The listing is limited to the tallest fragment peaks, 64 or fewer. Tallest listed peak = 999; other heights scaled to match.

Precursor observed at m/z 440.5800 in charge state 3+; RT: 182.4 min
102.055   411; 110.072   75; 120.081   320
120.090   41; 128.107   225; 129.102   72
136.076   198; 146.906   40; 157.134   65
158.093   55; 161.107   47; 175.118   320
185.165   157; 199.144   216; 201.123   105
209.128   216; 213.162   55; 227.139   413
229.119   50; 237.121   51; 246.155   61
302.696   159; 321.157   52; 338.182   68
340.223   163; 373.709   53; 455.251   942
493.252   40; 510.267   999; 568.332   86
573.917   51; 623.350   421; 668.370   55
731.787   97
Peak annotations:
y1 +R 175.118
y2 +Y 338.182
y4 +AT 510.267
y5 +I 623.350
b2 +(+42.01)-LA 227.139
b3 +L 340.223
b4 +D 455.251
b5 +I 568.332
y1-NH3 158.093
y2-NH3 321.157
b2-H2O 209.128
a1 128.107
a2 199.144
LD-CO internal 201.123
LD internal 229.119
imm E 102.055
imm Y 136.076
Possible sequences: {"(+42.01)-LALDIEIATYR": 0.50, "(+42.01)-LALDLEIATYR": 0.50}
Measured neutral mass: 1318.718 Da

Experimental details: The material is from Homo sapiens. Peptides were generated by digestion with trypsin. Which fragmentation method? HCD.